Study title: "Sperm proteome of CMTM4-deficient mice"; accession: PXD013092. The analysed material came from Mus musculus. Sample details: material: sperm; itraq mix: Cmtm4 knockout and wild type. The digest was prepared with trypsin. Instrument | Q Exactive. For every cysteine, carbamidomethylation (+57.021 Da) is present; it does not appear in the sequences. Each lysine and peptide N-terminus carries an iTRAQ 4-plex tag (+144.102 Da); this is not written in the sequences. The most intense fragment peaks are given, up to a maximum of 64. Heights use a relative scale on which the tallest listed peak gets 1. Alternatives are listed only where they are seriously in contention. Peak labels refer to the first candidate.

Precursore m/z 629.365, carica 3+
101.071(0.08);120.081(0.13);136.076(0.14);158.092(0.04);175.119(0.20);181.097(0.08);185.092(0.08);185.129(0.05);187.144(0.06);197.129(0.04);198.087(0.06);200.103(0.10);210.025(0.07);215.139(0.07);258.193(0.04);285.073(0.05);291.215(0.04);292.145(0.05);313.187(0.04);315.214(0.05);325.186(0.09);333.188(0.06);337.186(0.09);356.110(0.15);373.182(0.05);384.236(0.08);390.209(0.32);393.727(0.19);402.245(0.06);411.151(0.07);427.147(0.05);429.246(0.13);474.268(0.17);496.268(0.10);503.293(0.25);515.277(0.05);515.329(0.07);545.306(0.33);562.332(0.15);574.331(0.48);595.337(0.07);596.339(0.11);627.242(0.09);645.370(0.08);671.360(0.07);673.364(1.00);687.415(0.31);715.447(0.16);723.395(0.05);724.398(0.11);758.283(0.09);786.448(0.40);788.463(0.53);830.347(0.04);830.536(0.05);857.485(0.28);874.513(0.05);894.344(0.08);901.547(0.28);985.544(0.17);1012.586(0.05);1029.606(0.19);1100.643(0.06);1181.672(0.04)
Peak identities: b_5 673.364, y_8 788.463, y_6 574.331, b_6 786.448, b_4 545.306, y_4 390.209, y_7 687.415, b_7 857.485, y_9 901.547, y_5 503.293, y_1 175.119, y_10 1029.606, b_3 474.268, b_8 985.544, int AQ 200.103, a_5 645.370, immonium Q 101.071, int LT 215.139, int LT-28 187.144, y_3 333.188, y_11 1100.643, y_10-17 1012.586, int LA 185.129, y_4-17 373.182, int LT-18 197.129, int AQL 313.187, y_1-17 158.092, b_1 258.193, b_10-18 1181.672
Best match: LSEAQLAQLTLALGSAR
Match confidence: 99%
Molecular formula: C79[13C]3H144N23[15N]O26 | Bond coverage: 14 of 16 | Observed mass: 1885.073 Da | Order not fixed by the main ion series: S2-E3, S15-A16